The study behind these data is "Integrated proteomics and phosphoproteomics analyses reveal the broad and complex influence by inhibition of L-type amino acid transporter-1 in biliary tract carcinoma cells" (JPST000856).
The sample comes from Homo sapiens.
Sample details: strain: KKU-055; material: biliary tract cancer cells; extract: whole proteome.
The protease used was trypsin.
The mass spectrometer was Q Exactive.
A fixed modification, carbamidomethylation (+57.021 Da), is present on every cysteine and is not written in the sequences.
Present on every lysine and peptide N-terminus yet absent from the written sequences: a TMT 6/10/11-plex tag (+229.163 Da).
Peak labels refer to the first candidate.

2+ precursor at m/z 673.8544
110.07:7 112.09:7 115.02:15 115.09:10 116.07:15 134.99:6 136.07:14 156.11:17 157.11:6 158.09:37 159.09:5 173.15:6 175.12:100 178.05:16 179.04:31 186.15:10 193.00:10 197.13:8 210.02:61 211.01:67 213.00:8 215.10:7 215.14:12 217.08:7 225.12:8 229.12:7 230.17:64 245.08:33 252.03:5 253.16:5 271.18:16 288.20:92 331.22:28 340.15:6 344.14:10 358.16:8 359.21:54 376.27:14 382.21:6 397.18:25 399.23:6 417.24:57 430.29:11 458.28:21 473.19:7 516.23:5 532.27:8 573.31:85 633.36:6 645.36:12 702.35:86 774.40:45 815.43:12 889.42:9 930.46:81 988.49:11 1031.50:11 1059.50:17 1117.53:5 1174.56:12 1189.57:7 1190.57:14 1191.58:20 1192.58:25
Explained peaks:
112.09	imm R-NH3
157.11	y1-H2O
158.09	y1-NH3
175.12	y1
215.10	int. VD
217.08	int. DE-CO
229.12	int. ID
230.17	intact tag
245.08	int. DE
271.18	y2-NH3
288.20	y2
331.22	a1
340.15	int. DEI-H2O
344.14	int. VDE
358.16	int. DEI
359.21	b1
399.23	y3-H2O
417.24	y3
430.29	a2
458.28	b2
473.19	int. DEID
532.27	y4
573.31	b3
645.36	y5
702.35	b4
774.40	y6
815.43	b5
889.42	y7
930.46	b6
988.49	y8
1031.50	a7
1059.50	b7
Proposed peptide: EVDEIDEIR (prob. 0.99)
Formula: C54[13C]4H96N13[15N]O22
Calculated mass: 1345.6928 Da
Precursor error: +1.1 ppm
From protein: Transcription elongation factor A protein-like 9 (TCEAL9, Q9UHQ7)
Protein positions: 73-81
Species: Homo sapiens
Measured neutral mass: 1345.694 Da
Order taken from the database: none